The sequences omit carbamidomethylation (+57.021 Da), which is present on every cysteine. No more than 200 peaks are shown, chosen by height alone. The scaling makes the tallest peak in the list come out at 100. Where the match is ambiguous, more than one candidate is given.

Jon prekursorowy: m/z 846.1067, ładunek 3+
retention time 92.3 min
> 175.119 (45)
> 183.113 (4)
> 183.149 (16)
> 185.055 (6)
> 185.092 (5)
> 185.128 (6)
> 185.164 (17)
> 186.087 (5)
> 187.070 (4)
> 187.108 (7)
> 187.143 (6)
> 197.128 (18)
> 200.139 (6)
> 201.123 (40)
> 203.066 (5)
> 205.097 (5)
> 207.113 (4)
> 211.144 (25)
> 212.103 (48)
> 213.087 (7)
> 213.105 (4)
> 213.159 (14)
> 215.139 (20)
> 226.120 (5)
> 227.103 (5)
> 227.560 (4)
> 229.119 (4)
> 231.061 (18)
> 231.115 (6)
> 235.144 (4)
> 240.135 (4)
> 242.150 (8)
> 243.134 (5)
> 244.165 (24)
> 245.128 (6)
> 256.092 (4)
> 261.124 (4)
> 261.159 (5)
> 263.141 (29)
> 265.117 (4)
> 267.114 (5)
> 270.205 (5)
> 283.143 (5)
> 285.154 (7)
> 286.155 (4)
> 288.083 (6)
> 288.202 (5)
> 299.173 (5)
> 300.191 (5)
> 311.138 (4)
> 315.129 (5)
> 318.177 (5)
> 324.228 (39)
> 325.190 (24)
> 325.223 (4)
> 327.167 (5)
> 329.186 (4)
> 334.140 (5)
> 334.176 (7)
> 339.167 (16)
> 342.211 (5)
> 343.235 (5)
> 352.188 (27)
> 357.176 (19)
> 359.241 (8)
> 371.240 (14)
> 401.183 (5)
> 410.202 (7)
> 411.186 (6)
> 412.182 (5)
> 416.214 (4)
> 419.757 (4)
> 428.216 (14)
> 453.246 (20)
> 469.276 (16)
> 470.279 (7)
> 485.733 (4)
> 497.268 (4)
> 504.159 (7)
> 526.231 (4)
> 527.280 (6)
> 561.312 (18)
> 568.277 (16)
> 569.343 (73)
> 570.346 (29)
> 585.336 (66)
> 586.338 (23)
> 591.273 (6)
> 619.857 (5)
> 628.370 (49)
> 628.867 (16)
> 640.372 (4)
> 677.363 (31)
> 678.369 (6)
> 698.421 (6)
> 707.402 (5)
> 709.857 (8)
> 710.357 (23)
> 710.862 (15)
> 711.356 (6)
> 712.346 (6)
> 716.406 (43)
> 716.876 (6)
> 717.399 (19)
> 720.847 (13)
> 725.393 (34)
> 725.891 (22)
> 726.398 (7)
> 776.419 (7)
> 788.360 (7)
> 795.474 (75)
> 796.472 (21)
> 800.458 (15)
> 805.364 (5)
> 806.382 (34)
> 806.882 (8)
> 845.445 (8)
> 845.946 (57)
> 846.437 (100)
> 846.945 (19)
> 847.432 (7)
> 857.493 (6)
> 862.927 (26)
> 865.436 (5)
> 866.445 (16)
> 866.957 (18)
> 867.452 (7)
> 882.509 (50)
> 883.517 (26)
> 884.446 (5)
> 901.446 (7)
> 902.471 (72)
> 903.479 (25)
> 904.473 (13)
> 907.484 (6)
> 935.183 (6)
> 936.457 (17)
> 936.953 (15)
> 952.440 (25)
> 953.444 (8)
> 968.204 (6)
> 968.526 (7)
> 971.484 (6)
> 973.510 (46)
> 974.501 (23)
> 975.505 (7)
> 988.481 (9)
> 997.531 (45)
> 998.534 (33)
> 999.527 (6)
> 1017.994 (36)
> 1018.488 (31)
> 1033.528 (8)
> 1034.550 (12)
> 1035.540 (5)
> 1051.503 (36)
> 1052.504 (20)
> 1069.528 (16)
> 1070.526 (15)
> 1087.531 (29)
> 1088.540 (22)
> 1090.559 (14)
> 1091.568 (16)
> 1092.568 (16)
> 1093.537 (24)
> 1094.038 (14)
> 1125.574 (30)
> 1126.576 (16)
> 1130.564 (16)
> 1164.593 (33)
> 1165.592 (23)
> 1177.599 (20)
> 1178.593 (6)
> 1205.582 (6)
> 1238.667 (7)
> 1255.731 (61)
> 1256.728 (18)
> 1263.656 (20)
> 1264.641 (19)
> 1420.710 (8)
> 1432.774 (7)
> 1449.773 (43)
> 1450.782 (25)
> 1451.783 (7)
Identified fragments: y1 (175.119), b2 (187.070), y2 (288.202), LSV internal (300.191), PNL internal (325.190), y3-NH3 (342.211), LQD internal (357.176), y3 (359.241), b4-H2O (412.182), PNLQ internal (453.246), b9-H2O++ (485.733), b5-H2O (526.231), PNLQD internal (568.277), y5 (585.336), y5 iso1 (586.338), y6 (698.421), y13-NH3++ (716.876), y13++ (725.393), y13++ iso1 (725.891), y13++ iso2 (726.398), b7 (788.360), y7 (795.474), y7 iso1 (796.472), y8 (882.509), y8 iso1 (883.517), b8 (901.446), b9 (988.481), y9 (997.531), y9 iso1 (998.534), b10-H2O (1069.528), b10-H2O iso1 (1070.526), b10 (1087.531), b10 iso1 (1088.540), y10 (1125.574), y10 iso1 (1126.576), y11 (1238.667), y13 (1449.773), y13 iso1 (1450.782), y13 iso2 (1451.783)
Best hit: EGKDNPFLSVPNLQDSPIPEALR, probability 99%
Theoretical neutral mass: 2535.2969 Da
Explained intensity: 28%
Cleavages seen: 15 of 22
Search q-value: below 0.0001
Protein match: Serine/threonine protein phosphatase, 2C family (MXAN_5349, Q1D1H4)
Position in protein: 75-97
Organism: Myxococcus xanthus
Order not shown by the fragments: E1-G2, K3-F7, P11-N12, P19-E20

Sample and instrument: The specimen is from Myxococcus xanthus DK 1622. Cleaved with trypsin. Mass spectrometer used: Q Exactive.